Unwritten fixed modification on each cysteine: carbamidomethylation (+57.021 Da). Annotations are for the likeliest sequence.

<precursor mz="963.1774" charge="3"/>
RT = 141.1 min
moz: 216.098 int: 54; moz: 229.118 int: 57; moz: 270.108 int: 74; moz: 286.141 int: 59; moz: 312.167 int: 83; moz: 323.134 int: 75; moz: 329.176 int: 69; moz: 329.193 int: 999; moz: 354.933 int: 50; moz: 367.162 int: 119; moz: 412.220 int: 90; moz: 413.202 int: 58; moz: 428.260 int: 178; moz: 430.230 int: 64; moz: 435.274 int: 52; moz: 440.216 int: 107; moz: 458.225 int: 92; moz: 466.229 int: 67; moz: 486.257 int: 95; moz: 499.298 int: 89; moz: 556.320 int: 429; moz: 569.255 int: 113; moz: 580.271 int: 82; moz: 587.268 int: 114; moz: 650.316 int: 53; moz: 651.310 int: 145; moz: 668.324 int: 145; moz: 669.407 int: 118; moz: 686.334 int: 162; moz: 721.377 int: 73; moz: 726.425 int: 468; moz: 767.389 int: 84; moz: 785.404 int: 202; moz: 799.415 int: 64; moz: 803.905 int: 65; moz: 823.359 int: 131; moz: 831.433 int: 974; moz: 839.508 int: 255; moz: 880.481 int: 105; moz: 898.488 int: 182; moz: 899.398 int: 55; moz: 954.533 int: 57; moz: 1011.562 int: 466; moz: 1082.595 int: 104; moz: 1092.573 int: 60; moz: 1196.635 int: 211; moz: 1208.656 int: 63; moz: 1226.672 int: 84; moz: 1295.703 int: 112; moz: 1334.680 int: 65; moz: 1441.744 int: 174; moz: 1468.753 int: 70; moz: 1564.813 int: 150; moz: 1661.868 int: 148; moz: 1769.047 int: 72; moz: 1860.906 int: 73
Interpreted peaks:
- y3 +PGR, 329.193
- y4 +V, 428.260
- y5 +A, 499.298
- y6 +G, 556.320
- y7 +L, 669.407
- y8 +G, 726.425
- y9 +L, 839.508
- y10 +D, 954.533
- y12 +AG, 1082.595
- y13 +N, 1196.635
- y14 +V, 1295.703
- y17 +PGD, 1564.813
- y18 +P, 1661.868
- y18^2, 831.433
- b5, 458.225
- b6 +E, 587.268
- b7 +V, 686.334
- b8 +V, 785.404
- b9 +L, 898.488
- b10 +I, 1011.562
- b12 +NT, 1226.672
- y3-NH3, 312.167
- b5-H2O, 440.216
- b6-H2O, 569.255
- b7-H2O, 668.324
- b8-H2O, 767.389
- b9-H2O, 880.481
- b12-H2O, 1208.656
- a5, 430.230
- internal NT, 216.098
- internal VE, 229.118
- internal PGD, 270.108
- internal GVE, 286.141
- internal PPGD, 367.162
- internal PPGDV, 466.229
- internal PPGDVN, 580.271
Top hit: EATGVEVVLINTPPGDVNAGDLGLGAVPGR
Chance of being right: 99%
Next best: n/a
Modified residues: none
Molecular formula: C125H207N35O43
Calculated monoisotopic mass: 2886.5087 Da
Precursor mass error: +0.6 ppm
Matched intensity: 81%
Protein: Putative hydroxypyruvate isomerase (HYI, A0A671X8A8)
Species: Sparus aurata
Precursor neutral mass: 2886.510 Da
Residues the ladder does not order: E1-V5, N11-T12, P14-D16, A19-G20, P28-R30

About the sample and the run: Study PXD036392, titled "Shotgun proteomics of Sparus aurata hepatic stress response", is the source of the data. organism=Sparus aurata. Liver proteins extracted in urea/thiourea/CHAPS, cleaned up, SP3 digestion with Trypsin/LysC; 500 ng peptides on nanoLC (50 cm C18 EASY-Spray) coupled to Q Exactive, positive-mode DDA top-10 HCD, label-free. Sample details: material: liver; trial: overcrowding; time: 54 days. The peptides come from proteins digested with trypsin. Data acquired on Q Exactive.